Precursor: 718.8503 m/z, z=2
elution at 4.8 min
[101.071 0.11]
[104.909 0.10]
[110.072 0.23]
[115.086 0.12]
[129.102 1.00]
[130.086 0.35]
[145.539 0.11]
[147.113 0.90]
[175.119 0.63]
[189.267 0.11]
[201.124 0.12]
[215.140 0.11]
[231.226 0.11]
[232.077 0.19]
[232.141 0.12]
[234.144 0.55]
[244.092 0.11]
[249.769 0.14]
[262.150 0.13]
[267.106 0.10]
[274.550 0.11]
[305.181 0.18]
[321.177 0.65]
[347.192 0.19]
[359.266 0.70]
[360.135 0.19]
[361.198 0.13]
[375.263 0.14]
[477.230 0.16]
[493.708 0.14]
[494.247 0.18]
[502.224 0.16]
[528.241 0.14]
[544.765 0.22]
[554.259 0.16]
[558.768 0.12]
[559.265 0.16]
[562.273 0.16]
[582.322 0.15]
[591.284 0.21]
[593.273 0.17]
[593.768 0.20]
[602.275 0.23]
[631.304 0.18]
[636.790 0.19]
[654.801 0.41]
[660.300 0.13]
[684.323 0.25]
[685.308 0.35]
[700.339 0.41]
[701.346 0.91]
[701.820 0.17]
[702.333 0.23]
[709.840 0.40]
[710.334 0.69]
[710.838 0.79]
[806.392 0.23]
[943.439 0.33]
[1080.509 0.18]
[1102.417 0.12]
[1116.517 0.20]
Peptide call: KNNHHEENISSK (99%)
Modifications: none
Mass error: +3.9 ppm
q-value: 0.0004
Protein's organism: Mus musculus
Peaks accounted for: [(110.072, "imm(H)"), (129.102, "y1-H2O"), (130.086, "y1-NH3"), (147.113, "y1"), (201.124, "int. IS"), (234.144, "y2"), (244.092, "int. EN"), (267.106, "int. HE"), (321.177, "y3"), (493.708, "b8-NH3++"), (494.247, "b4"), (502.224, "b8++"), (558.768, "b9++"), (559.265, "b9++ isotope"), (593.273, "b10-H2O++"), (593.768, "b10-NH3++"), (602.275, "b10++"), (631.304, "b5"), (636.790, "b11-H2O++"), (654.801, "y11++"), (709.840, "parent-H2O++"), (710.334, "parent-NH3++"), (710.838, "parent-NH3++ isotope"), (806.392, "y7"), (943.439, "y8"), (1080.509, "y9"), (1116.517, "b9")]

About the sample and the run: The sample under study is from Mus musculus. Recorded for this sample: material: brain tryptic digest; dose: 500 ng peptide injected. Enzymatic digestion was performed using trypsin. The instrument was Q Exactive, and the fragmentation method was HCD.